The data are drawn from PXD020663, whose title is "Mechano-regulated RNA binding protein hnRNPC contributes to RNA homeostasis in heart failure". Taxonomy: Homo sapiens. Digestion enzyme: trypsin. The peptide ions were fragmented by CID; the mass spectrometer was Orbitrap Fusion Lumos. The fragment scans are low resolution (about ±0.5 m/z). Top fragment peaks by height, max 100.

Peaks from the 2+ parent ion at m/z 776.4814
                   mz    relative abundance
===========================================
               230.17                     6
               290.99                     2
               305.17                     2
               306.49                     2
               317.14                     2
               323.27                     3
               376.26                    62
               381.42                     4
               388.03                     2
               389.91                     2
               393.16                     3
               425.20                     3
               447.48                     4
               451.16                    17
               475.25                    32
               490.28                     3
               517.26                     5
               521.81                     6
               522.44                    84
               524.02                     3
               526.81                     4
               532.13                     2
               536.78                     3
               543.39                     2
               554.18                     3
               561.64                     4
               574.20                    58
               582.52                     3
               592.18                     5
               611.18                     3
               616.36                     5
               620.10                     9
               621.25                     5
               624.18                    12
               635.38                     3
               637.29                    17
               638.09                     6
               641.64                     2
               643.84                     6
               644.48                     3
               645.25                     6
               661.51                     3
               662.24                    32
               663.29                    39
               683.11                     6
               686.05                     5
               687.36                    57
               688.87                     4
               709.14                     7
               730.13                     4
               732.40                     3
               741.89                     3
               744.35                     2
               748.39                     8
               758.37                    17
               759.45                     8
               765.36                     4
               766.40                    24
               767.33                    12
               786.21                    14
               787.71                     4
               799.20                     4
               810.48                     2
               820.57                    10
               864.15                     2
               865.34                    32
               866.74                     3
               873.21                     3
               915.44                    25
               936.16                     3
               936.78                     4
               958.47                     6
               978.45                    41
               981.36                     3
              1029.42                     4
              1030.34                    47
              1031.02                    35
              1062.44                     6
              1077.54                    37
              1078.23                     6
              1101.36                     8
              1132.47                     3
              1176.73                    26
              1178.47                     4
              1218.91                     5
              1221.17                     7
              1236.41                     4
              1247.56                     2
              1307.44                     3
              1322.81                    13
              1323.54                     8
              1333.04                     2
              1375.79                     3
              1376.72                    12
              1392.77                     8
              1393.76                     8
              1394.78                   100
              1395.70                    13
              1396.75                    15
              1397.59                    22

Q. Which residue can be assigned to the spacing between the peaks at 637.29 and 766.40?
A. The difference is 129.11, which corresponds to glutamate (E), residue mass 129.04.

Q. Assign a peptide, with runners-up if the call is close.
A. [TMTpro]-AVVIVEDAK[TMTpro]
Probability correct: 99%

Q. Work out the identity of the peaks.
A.
* 451.16 = y1
* 522.44 = y2
* 637.29 = y3
* 766.40 = y4
* 865.34 = y5
* 978.45 = y6
* 1077.54 = y7
* 1176.73 = y8
* 376.26 = b1
* 475.25 = b2
* 574.20 = b3
* 687.36 = b4
* 786.21 = b5
* 915.44 = b6
* 1030.34 = b7
* 748.39 = y4-H2O
* 758.37 = a5